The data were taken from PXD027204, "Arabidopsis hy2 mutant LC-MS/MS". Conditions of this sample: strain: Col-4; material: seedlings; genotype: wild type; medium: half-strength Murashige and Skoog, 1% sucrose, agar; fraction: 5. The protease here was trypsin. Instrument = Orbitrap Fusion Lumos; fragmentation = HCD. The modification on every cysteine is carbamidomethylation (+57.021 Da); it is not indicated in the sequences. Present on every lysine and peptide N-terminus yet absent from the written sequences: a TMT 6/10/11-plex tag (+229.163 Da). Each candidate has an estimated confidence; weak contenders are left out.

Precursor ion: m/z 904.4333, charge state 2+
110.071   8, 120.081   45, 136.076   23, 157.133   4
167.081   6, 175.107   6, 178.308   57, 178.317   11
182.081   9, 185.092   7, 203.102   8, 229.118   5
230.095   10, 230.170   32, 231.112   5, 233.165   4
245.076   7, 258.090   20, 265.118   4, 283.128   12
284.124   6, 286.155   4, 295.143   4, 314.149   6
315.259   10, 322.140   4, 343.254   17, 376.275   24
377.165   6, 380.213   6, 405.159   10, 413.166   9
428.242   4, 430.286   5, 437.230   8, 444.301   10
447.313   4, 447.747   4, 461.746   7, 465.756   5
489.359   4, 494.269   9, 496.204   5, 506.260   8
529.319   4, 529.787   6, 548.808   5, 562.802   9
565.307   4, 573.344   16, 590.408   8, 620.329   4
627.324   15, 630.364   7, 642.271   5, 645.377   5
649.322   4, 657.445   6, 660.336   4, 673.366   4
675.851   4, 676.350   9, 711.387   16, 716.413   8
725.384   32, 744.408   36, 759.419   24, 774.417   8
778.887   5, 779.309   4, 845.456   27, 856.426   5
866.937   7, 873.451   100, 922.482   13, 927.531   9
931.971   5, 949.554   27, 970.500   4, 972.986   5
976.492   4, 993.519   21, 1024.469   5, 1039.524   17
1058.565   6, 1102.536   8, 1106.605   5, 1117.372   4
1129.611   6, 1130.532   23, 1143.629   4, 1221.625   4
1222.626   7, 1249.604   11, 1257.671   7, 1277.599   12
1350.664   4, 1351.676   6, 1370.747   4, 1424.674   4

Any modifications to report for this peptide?
Modifications to report: none.

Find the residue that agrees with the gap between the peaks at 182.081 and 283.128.
For a gap of 101.047, the match is threonine (T), with residue mass 101.048.

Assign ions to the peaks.
182.08 (y1+), 283.13 (y2+), 343.25 (b1+), 444.30 (b2+), 573.34 (b3+), 630.36 (b4+), 744.41 (b5+), 873.45 (b6+), 970.50 (b7+), 1130.53 (b8+), 1277.60 (b9+), 1424.67 (b10+), 265.12 (y2-H2O+), 856.43 (b6-NH3+), 315.26 (a1+), 716.41 (a5+), 845.46 (a6+), 1102.54 (a8+), 1249.60 (a9+), 405.16 (int. PCF), 120.08 (Imm-F), 136.08 (Imm-Y), 230.17 (tag ion)

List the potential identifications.
ITEGNEPCFFTTY
Est. probability: 0.90

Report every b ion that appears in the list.
b1, b2, b3, b4, b5, b6, b7, b8, b9 and b10.

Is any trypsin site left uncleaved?
None were missed.